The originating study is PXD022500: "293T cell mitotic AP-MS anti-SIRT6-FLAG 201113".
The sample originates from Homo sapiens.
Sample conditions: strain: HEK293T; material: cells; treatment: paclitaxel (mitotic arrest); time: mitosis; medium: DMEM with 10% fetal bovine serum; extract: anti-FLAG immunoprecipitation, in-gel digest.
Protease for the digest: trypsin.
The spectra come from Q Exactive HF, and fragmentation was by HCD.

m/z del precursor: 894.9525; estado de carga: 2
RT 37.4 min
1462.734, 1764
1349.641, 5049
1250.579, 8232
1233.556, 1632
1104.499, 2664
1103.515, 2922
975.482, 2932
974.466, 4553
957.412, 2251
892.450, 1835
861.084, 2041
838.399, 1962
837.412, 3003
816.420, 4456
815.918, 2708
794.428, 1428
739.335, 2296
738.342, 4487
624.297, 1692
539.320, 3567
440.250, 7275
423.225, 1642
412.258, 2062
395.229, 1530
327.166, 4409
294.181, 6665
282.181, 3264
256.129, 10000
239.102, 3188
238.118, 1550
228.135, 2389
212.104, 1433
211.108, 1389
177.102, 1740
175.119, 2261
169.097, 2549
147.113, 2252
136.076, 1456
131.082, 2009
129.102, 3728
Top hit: (+57.02)-TPALVFEHVNNTDFK (90%)
Modifications: carbamidomethylation on the N-terminus | Molecular formula: C81H121N21O25 | Monoisotopic mass: 1787.8842 Da | Error: +3.5 ppm | Bonds covered: 12 of 14 | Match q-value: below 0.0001 | Measured neutral mass: 1787.890 Da
Interpreted peaks:
* 129.10 = y1-H2O+
* 131.08 = a1+
* 147.11 = y1+
* 169.10 = internal-PA
* 228.14 = a2+
* 238.12 = b2-H2O+
* 256.13 = b2+
* 282.18 = internal-PAL
* 294.18 = y2+
* 327.17 = b3+
* 412.26 = a4+
* 440.25 = b4+
* 539.32 = b5+
* 624.30 = y5+
* 738.34 = y6+
* 815.92 = y14++
* 816.42 = y14++ isotope
* 837.41 = y7+
* 974.47 = y8+
* 1103.52 = y9+
* 1233.56 = y10-NH3+
* 1250.58 = y10+
* 1349.64 = y11+
* 1462.73 = y12+